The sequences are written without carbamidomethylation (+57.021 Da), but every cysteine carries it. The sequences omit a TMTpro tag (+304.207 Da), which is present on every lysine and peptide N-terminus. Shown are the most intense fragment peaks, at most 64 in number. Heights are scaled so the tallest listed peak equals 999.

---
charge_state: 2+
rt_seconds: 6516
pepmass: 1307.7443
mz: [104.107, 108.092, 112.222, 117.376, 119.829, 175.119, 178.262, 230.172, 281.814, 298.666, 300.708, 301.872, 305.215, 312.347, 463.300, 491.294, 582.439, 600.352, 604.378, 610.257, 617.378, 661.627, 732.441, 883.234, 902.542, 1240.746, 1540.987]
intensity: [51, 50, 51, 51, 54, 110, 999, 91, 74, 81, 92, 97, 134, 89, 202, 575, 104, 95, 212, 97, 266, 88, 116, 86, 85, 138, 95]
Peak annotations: 175.119 y1 +R | 617.378 y5 | 1240.746 y11 | 491.294 b1 +W | 604.378 b2 +I | 732.441 b3 +Q | 902.542 b5 +GL | 600.352 y5-17 | 463.300 a1 | 305.215 intact tag
Proposed peptide: WIQGLQETNPTLAQIPVVFR
Confidence: probable, 90%
Competing matches: none found
Chemical formula: C115[13C]7H193N29[15N]2O32 | Calculated mass: 2613.4603 Da | Precursor error: +5.2 ppm | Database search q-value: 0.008 | Residues whose order the peaks leave open: G4-L5, Q6-N9, P10-I15, P16-F19

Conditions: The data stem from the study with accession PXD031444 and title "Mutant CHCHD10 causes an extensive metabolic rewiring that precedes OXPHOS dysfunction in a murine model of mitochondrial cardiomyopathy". Sample: Mus musculus. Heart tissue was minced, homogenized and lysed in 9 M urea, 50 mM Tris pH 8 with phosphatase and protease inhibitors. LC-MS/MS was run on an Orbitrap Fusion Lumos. The sample: material: heart. Protease: trypsin. Instrument = Orbitrap Fusion Lumos; fragmentation = HCD.